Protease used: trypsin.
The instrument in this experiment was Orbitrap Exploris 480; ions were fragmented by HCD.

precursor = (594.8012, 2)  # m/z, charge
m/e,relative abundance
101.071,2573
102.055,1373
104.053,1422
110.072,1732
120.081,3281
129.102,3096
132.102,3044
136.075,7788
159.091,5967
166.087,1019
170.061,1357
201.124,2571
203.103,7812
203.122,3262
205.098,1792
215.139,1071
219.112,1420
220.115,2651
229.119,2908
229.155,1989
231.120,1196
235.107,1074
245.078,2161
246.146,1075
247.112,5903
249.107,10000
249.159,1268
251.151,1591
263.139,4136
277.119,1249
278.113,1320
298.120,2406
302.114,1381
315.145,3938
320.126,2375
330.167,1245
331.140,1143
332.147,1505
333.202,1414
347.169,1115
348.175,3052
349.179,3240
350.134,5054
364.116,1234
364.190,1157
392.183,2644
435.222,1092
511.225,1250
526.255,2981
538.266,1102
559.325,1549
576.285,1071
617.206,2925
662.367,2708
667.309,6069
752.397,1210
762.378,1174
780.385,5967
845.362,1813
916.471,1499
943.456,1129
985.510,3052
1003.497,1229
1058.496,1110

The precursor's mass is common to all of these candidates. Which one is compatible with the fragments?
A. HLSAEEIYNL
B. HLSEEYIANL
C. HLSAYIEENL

The answer is HLSAEEIYNL, option A.

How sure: good, 85%
Also possible: HLSEAEIYNL: speculative, 10%
Peak labels (best match): 102.055 = Imm-E | 110.072 = Imm-H | 132.102 = y1 | 136.075 = Imm-Y | 229.119 = y2-NH3 | 246.146 = y2 | 251.151 = b2 | 392.183 = y3-NH3 | 538.266 = b5 | 667.309 = b6 | 752.397 = a7 | 762.378 = b7-H2O | 780.385 = b7 | 943.456 = b8